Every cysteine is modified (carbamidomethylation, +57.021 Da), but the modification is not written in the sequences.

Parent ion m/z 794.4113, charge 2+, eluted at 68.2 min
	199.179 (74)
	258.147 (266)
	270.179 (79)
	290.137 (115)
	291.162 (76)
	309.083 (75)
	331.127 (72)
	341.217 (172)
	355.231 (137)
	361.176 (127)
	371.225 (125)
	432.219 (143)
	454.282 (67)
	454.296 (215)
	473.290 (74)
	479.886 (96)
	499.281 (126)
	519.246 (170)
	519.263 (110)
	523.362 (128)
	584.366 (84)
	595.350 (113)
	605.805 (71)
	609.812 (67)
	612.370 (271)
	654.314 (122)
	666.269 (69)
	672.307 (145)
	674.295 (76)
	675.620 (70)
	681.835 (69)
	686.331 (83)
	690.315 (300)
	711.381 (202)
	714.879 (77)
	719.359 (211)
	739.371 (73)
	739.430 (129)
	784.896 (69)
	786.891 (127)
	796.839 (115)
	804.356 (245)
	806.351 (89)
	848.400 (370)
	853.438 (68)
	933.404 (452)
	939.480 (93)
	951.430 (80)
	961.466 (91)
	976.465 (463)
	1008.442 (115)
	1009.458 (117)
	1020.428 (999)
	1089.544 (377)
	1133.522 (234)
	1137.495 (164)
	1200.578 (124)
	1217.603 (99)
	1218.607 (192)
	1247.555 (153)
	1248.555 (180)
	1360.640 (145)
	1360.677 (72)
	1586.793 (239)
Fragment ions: 361.176 [y3 +ADR]; 432.219 [y4 +A]; 519.246 [y5 +S]; 719.359 [y7 +SL]; 848.400 [y8 +E]; 976.465 [y9 +Q]; 1089.544 [y10 +L]; 1217.603 [y11 +Q]; 258.147 [b3 +GSL]; 371.225 [b4 +L]; 499.281 [b5 +Q]; 612.370 [b6 +L]; 1200.578 [y11-NH3]; 595.350 [b6-NH3]; 939.480 [b9-NH3]; 584.366 [a6]; 355.231 [LLQ internal]
Assignment: GSLLQLQESLSAADR
How sure: very strong, 99%
Other contenders: none in contention
Formula: C66H114N20O25
Precursor mass error: -11.6 ppm
Explained intensity: 32%
Protein match: DNA-dependent protein kinase catalytic subunit (PRKDC, E1BLB6)
Observed mass: 1586.808 Da
Residues the ladder does not order: G1-L3, S9-L10, A13-R15
Probable co-eluting peptide: LLLNLSENPAMTDR (2+, m/z 793.91): 454.296 [b4]; 690.315 [y6]; 804.356 [y7]; 933.404 [y8]; 1020.428 [y9]; 1247.555 [y11]; 1360.640 [y12]

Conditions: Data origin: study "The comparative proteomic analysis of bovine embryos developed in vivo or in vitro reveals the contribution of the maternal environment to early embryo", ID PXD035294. The sample material stems from Bos taurus. The protease here was trypsin. Source instrument: timsTOF.